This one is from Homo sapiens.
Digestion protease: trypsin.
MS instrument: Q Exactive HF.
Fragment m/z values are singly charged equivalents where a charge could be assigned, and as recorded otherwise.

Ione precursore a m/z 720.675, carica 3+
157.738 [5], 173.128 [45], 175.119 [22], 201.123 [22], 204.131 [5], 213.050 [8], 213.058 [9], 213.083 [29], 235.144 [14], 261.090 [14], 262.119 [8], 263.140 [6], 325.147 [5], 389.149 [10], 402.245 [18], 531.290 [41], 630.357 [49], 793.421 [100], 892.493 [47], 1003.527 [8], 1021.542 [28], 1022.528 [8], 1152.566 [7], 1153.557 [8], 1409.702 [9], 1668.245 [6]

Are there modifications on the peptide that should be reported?
No.

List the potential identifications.
SIFNSAMQEMEVYVENIR (99%)

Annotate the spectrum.
173.128 → a2
175.119 → y1
201.123 → b2
235.144 → VY-28 internal
261.090 → EM internal
262.119 → FN internal
263.140 → VY internal
389.149 → MQE internal
402.245 → y3
531.290 → y4
630.357 → y5
793.421 → y6
892.493 → y7
1003.527 → y8-18
1021.542 → y8
1152.566 → y9

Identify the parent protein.
MYND-type zinc finger-containing chromatin reader ZMYND8 (ZMYND8, Q9ULU4), residues 337 to 354.

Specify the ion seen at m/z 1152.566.
Peak m/z 1152.566 -> y9: the last 9 residues (MEVYVENIR), charge 1+.

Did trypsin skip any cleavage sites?
No site was missed.